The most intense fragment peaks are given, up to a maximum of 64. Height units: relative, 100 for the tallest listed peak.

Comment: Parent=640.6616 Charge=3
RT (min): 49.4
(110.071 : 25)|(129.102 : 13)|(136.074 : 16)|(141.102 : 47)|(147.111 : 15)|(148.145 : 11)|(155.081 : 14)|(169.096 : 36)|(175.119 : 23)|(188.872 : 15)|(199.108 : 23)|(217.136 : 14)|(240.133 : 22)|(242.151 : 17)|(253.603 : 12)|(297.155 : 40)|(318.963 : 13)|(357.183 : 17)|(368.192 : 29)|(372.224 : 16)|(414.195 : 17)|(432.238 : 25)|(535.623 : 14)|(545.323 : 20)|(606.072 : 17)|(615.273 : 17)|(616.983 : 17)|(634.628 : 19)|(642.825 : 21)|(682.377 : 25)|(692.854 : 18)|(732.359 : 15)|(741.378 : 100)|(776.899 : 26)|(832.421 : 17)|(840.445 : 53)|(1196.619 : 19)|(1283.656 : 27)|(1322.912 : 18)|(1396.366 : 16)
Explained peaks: 175.119 y1 +R | 432.238 y3 +WA | 545.323 y4 +L | 682.377 y5 +H | 840.445 y7 +SA | 1196.619 y11 | 1283.656 y12 +S | 692.854 y13++ +T | 741.378 y14++ +P | 776.899 y15++ +A | 616.983 y18+++ +PAQ | 169.096 b2 +AP | 240.133 b3 +A | 368.192 b4 +Q | 732.359 y14-H2O++ | 832.421 y16-NH3++ | 141.102 a2 | 199.108 internal PT | 297.155 internal PAQ | 414.195 internal PTSGA | 110.071 Imm-H
Potential peptides:
#1 APAQAPTSGADLSAHLWAR, 99%
PTMs: none | Calculated mass: 1918.9650 Da | Error: -1.0 ppm | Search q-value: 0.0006 | Organism: Homo sapiens | Specificity: one end was not made by the enzyme | Order not shown by the fragments: G9-L12, S13-A14, W17-A18

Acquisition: Sampled organism(s): Homo sapiens. Conditions of this sample: strain: HEK293T; material: cells; treatment: bait: NME4. Protein digestion was performed with trypsin. Instrument and fragmentation method: Q Exactive HF, HCD.